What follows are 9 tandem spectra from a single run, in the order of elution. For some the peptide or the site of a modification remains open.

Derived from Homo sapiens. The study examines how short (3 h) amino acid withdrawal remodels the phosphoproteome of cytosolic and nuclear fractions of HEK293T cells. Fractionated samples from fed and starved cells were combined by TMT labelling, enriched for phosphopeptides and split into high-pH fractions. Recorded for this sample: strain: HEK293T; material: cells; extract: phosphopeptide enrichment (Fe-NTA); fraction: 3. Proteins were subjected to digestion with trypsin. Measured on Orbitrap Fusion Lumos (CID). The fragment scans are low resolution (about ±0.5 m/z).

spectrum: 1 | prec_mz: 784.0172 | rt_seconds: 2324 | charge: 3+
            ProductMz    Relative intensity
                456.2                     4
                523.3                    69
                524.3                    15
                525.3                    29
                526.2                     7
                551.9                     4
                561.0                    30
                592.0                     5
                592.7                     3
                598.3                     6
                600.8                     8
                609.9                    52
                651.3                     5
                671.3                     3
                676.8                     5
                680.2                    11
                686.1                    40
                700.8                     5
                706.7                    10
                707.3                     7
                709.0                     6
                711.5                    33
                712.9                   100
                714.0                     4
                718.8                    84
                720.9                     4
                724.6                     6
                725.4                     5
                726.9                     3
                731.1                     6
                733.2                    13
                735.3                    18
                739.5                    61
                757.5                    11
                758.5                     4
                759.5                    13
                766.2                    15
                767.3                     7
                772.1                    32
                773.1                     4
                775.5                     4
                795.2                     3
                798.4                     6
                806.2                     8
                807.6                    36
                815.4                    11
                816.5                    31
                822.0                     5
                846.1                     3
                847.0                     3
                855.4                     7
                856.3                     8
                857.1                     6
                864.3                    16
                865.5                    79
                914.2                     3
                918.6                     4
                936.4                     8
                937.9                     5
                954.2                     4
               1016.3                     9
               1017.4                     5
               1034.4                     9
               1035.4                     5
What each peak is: y5 523.3, b2 +(tmt)-II 456.2, y9-H3PO4 936.4, y12-H3PO4(2+) 651.3, y16-H3PO4(2+) 815.4, b14-H3PO4(2+) 865.5, b3-H3PO4 or y14(3+) 525.3, y11-H3PO4(2+) or y10(2+) 561.0, y11(2+) or b10-H3PO4(2+) 609.9, b6 or y16(2+) 864.3, y9 or b8-H3PO4 1034.4, y5 iso1 524.3
Suggested sequence: (tmt)-IIS(ph)PGSST(ph)PSSTRS(ph)PPPGR
Conf.: 55%
Not ruled out: (tmt)-IIS(ph)PGS(ph)STPSSTRS(ph)PPPGR (confidence 20%); (tmt)-IIS(ph)PGSSTPS(ph)STRS(ph)PPPGR (confidence 5%)

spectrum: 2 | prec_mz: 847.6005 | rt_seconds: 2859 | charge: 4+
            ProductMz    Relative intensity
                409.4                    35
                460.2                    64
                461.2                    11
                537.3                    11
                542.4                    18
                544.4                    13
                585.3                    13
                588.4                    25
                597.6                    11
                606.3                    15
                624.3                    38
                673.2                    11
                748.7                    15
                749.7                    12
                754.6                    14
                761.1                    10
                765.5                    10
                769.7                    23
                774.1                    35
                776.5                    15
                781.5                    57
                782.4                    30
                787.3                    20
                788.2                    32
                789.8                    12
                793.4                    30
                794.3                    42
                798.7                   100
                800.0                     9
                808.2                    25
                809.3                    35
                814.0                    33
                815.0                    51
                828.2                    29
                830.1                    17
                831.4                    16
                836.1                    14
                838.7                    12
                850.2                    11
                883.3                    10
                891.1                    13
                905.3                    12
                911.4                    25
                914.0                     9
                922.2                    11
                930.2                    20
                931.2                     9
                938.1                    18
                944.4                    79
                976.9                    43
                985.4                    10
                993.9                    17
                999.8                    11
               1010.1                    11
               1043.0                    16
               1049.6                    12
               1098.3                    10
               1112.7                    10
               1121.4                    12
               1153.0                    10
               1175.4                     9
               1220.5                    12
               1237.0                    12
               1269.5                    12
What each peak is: y4 460.2, y5(2+) +K(tmt) 409.4, y7(2+) +S(ph)V 542.4, y15(2+) 1043.0, y19(2+) 1269.5, b3 +(tmt)-GYS 537.3, b4 +S 624.3, b12(2+) 793.4, b14(2+) +S(ph)G 905.3, b18(2+) 1153.0, b13-H3PO4(2+) 828.2, b4-H2O or y8(2+) 606.3, y4 iso1 461.2
Suggested sequence: (tmt)-GYSSPEPDIQDS(ph)S(ph)GS(ph)EAQS(ph)VK(tmt)PSTR
Conf.: 65%
Not ruled out: nothing close

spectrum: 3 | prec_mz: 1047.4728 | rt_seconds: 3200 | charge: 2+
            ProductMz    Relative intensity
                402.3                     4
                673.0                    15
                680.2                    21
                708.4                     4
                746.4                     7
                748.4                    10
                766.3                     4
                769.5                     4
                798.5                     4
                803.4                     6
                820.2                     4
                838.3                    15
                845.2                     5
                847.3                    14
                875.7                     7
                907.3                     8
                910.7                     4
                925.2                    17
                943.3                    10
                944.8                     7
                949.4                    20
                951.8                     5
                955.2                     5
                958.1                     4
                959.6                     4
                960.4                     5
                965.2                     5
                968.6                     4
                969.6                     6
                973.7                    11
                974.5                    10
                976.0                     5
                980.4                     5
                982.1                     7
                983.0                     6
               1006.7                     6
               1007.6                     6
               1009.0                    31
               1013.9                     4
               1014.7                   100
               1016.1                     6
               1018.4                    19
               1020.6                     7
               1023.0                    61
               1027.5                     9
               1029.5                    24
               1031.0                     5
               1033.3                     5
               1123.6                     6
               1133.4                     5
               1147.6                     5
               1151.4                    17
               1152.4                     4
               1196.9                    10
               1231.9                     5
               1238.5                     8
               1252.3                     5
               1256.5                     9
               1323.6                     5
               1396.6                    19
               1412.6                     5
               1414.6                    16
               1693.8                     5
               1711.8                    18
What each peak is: y7 680.2, y12 1151.4, y13 +S 1238.5, b2 +(tmt)-TA 402.3, b7 943.3, b10 +PSE 1256.5, b12 +GT 1414.6, b15 +PTV 1711.8, y10-H2O 949.4, y12-H2O 1133.4, b7-H2O 925.2, b9-H3PO4 1029.5, b12-H2O 1396.6, b15-H2O 1693.8, b6-H2O or y9 838.3, y12 iso1 1152.4
Suggested sequence: (tmt)-TASIS(ph)SSPSEGTPTVGSYG
Conf.: 25%
Not ruled out: (tmt)-TAS(ph)ISSSPSEGTPTVGSYG (confidence 25%); (tmt)-TASISSS(ph)PSEGTPTVGSYG (confidence 15%); (tmt)-T(ph)ASISSSPSEGTPTVGSYG (confidence 10%)

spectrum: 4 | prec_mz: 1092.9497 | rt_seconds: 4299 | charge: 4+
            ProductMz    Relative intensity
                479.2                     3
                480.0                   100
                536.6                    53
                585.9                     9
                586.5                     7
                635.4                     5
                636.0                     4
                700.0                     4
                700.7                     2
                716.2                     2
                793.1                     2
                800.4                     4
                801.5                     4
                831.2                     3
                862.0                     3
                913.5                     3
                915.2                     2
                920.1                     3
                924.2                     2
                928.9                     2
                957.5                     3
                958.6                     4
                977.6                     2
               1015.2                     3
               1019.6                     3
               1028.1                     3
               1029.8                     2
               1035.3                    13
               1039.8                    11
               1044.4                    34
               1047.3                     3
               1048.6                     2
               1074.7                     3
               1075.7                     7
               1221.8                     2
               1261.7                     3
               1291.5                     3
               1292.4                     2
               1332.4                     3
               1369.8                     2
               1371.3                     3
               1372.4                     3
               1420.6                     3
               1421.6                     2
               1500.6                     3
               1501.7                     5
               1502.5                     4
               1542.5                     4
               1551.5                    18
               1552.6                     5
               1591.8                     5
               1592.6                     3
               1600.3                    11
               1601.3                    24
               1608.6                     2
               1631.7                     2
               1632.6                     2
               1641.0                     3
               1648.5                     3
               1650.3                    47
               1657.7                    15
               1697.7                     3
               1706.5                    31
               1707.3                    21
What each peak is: -
Suggested sequence: no reliable match

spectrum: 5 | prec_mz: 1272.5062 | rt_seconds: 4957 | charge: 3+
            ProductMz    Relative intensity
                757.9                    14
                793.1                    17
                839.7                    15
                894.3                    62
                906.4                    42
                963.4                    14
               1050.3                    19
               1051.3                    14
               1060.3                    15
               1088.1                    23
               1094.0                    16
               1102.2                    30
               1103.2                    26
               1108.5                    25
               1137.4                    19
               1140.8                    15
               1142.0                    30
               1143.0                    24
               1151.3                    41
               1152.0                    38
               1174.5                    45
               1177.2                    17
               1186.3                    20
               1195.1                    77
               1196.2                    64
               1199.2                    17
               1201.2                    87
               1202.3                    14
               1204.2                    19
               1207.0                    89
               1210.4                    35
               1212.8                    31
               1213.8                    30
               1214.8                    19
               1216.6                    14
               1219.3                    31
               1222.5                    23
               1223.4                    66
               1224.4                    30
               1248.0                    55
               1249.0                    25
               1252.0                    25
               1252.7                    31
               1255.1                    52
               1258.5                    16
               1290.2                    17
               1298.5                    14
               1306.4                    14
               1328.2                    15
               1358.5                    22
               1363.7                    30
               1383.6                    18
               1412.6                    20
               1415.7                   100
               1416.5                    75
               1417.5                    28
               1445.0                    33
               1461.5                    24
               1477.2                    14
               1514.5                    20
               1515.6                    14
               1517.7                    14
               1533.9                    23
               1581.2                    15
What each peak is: y8 894.3, y10 +DV 1108.5, y11 +S 1195.1, y12 +Y 1358.5, y13 +G 1415.7, y14 +V 1514.5, y14(2+) 757.9, y20(2+) 1186.3, b5 793.1, b6 +L 906.4, b7 +G 963.4, b8 +S 1050.3, b9 +S 1137.4, b17-H2O(2+) 1060.3, b18-H2O(2+) 1142.0, y19(2+) or b18-H3PO4(2+) 1102.2, b18(2+) or b19-H3PO4(2+) 1151.3, b8 iso1 1051.3, y11 iso1 1196.2, y13 iso1 1416.5, y14 iso1 1515.6
Suggested sequence: (tmt)-ATEDFLGSSSGYS(ph)S(ph)EDDYVGYSDVDQQSSSSR via the M+1 peak
Conf.: 15%
Not ruled out: (tmt)-ATEDFLGSSS(ph)GYS(ph)SEDDYVGYSDVDQQSSSSR via the M+1 peak (confidence 10%); (tmt)-ATEDFLGSSS(ph)GYSS(ph)EDDYVGYSDVDQQSSSSR via the M+1 peak (confidence 10%); (tmt)-ATEDFLGSS(ph)SGYS(ph)SEDDYVGYSDVDQQSSSSR via the M+1 peak (confidence 5%)

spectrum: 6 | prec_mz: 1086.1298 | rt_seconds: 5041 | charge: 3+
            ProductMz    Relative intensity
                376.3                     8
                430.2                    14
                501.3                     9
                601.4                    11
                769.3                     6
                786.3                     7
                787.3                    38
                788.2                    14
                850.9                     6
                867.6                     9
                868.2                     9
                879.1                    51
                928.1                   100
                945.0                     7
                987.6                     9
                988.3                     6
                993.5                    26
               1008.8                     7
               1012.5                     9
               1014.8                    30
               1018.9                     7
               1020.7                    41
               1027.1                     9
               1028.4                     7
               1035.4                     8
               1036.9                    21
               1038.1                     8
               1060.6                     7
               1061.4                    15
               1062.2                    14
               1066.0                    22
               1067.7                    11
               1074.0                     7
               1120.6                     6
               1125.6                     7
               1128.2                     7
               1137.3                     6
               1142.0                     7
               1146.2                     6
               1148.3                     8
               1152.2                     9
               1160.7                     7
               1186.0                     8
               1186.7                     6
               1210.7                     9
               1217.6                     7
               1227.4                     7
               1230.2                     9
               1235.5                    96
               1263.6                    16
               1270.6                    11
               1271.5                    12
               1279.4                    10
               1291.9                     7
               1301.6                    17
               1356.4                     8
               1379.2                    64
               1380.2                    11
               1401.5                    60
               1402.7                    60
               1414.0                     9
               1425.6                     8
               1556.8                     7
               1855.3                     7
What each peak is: y4 430.2, y5 +A 501.3, y11 1279.4, y15(2+) 850.9, y17(2+) +PG 928.1, y18(2+) +M 993.5, y21(2+) +QEE 1186.7, y22(2+) +P 1235.5, b5 787.3, b7 +PQ 1012.5, b9 +EE 1270.6, b10 +M 1401.5, b23(2+) 1414.0, y19-H3PO4(2+) 1008.8, y22-H3PO4(2+) 1186.0, b18-H2O(2+) 1128.2, y17-H3PO4(2+) or y16(2+) 879.1, b5 iso1 788.2, b10 iso1 1402.7
Suggested sequence: (tmt)-MPETVPQEEMPGPPLNS(ph)ES(ph)GEEAPTGR via the M+1 peak
Conf.: 80%
Not ruled out: (tmt)-MPETVPQEEMPGPPLN(deam)S(ph)ES(ph)GEEAPTGR (confidence 5%)

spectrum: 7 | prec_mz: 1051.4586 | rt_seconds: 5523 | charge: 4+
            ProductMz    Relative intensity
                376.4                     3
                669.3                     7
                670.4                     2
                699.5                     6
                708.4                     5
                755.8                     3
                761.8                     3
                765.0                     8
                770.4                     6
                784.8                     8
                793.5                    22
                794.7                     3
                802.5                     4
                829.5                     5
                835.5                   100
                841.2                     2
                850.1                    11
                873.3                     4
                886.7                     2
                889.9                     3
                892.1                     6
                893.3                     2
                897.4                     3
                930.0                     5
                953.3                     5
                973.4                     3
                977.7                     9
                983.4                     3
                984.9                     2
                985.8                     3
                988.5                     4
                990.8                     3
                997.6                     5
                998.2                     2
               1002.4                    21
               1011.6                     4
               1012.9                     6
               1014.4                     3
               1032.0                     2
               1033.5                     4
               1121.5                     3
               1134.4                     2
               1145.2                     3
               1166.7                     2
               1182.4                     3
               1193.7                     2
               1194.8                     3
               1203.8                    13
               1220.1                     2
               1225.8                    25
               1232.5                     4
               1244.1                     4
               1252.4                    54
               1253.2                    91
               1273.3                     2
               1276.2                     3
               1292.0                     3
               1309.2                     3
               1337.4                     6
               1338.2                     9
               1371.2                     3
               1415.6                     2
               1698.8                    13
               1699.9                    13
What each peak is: y8 988.5, y12(2+) 761.8, y21(2+) 1252.4, y21(3+) 835.5, y22(2+) +L 1309.2, y23(2+) +G 1337.4, b5 669.3, b6 +T 770.4, b8 +DE 1014.4, b12 1415.6, b14(2+) +LG 793.5, b15 +L 1698.8, b15(2+) 850.1, b22-H3PO4(2+) 1166.7, y20(2+) or y21-H3PO4(2+) 1203.8, b5 iso1 670.4, b15 iso1 1699.9
Suggested sequence: (tmt)-AGPTLTDENGDDLGLPPS(ph)PGDTSYYQDQVDDFHEAR via the M+1 peak
Conf.: 35%
Not ruled out: (tmt)-AGPTLTDENGDDLGLPPSPGDT(ph)SYYQDQVDDFHEAR via the M+1 peak (confidence 25%); (tmt)-AGPTLTDENGDDLGLPPSPGDTS(ph)YYQDQVDDFHEAR via the M+1 peak (confidence 15%); (tmt)-AGPTLTDENGDDLGLPPSPGDTSY(ph)YQDQVDDFHEAR via the M+1 peak (confidence 10%)

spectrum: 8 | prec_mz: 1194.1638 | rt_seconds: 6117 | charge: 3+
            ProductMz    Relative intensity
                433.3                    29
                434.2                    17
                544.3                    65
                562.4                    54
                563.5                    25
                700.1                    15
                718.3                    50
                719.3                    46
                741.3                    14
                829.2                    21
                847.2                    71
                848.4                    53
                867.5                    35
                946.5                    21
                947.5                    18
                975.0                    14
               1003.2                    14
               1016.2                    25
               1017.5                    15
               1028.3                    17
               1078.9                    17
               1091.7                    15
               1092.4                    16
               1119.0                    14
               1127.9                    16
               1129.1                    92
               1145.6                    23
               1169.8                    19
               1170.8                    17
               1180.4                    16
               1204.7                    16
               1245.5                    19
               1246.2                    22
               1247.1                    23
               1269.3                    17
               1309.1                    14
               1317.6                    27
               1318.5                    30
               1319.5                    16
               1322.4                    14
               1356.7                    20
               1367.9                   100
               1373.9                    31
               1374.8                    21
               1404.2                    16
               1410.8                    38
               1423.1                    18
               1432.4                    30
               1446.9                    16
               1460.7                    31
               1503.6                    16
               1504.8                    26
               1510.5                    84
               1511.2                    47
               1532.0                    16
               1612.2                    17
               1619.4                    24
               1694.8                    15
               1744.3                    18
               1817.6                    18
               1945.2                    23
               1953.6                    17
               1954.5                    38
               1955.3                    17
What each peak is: y2 +GK(tmt) 433.3, y3 +E 562.4, y5 +GV 718.3, y6 +E 847.2, y7 +V 946.5, b5 741.3, b9 1245.5, b11 +EE 1503.6, b19(2+) 1317.6, y17-H3PO4(2+) 1119.0, b10-H2O 1356.7, b17-H3PO4(2+) 1145.6, b20-H3PO4(2+) 1318.5, b22-H3PO4(2+) or y21-H2O(2+) 1410.8, y3 iso1 563.5
Suggested sequence: (tmt)-EPGEVEFDIEEDYT(ph)T(ph)DEDMVEGVEGK(tmt) via the M+1 peak
Conf.: 50%
Not ruled out: (tmt)-EPGEVEFDIEEDY(ph)TT(ph)DEDMVEGVEGK(tmt) via the M+1 peak (confidence 20%); (tmt)-EPGEVEFDIEEDY(ph)T(ph)TDEDMVEGVEGK(tmt) via the M+1 peak (confidence 20%)

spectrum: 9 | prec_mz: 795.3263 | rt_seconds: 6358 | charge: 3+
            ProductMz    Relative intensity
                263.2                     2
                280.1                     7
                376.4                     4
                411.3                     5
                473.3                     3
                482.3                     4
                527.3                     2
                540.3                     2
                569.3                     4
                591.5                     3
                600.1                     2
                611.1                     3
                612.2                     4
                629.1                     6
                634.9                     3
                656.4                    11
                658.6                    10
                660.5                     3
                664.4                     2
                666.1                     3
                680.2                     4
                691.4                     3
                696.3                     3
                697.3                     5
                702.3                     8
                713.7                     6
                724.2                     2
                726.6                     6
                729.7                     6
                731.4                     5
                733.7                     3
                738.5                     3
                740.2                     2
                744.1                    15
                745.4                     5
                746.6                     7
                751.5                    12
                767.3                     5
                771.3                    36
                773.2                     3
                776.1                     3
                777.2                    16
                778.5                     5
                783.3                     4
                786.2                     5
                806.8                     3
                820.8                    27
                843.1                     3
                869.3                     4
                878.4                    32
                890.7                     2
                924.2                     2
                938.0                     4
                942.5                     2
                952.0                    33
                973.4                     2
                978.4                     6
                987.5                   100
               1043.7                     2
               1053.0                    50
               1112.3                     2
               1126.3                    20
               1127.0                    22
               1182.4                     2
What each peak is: -
Suggested sequence: unassigned